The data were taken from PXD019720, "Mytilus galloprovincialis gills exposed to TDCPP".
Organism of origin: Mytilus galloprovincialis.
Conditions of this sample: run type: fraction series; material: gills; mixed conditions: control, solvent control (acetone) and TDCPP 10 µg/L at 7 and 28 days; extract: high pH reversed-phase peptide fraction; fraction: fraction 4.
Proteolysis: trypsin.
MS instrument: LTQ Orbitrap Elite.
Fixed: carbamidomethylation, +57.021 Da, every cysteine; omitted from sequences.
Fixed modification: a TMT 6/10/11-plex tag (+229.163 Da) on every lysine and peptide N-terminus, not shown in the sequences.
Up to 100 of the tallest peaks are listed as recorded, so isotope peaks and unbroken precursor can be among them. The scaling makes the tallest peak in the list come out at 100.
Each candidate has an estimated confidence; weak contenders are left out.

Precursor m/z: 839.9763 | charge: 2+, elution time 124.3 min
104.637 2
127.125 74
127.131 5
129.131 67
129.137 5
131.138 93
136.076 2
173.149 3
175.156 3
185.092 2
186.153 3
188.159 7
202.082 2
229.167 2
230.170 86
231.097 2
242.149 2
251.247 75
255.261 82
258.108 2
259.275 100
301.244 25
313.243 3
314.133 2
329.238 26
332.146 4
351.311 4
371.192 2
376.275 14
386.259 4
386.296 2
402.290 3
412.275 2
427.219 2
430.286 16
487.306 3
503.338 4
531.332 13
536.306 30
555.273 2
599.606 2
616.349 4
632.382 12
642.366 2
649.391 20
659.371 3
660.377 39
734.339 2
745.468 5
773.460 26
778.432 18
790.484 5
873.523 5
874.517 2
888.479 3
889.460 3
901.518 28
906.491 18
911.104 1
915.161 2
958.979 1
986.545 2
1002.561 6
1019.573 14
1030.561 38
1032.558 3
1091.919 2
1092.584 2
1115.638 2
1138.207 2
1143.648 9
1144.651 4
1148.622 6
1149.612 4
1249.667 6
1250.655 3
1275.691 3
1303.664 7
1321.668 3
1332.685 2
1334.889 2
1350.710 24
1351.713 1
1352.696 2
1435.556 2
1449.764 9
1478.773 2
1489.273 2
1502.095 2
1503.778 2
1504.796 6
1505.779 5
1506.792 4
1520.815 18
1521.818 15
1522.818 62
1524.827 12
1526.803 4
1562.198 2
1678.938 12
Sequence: VTTELQEICK (high, 99%)
Mods: only the fixed ones
Molecular formula: C67[13C]8H129N15[15N]2O23S
Calculated monoisotopic mass: 1677.9377 Da
Error: +0.2 ppm
Intensity explained: 60%
Cleavages seen: 9 of 9
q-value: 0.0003
From protein: 14-3-3 protein epsilon (MGAL_10B065428, A0A8B6HI14)
Position in protein: 93-102
Annotated peaks:
127.13: reporter ion
127.13: reporter ion
129.13: reporter ion
129.14: reporter ion
131.14: reporter ion
230.17: tag ion
301.24: a1
314.13: internal TTE-H2O
329.24: b1
332.15: internal TTE
371.19: internal ELQ
376.28: y1
402.29: a2
412.28: b2-H2O
430.29: b2
503.34: a3
531.33: b3
536.31: y2
632.38: a4
642.37: b4-H2O
649.39: y3
660.38: b4
745.47: a5
773.46: b5
778.43: y4
873.52: a6
888.48: y5-H2O
889.46: y5-NH3
901.52: b6
906.49: y5
1002.56: a7
1019.57: y6
1030.56: b7
1143.65: b8
1144.65: b8 iso1
1148.62: y7
1249.67: y8
1350.71: y9
1351.71: y9 iso1
1678.94: prec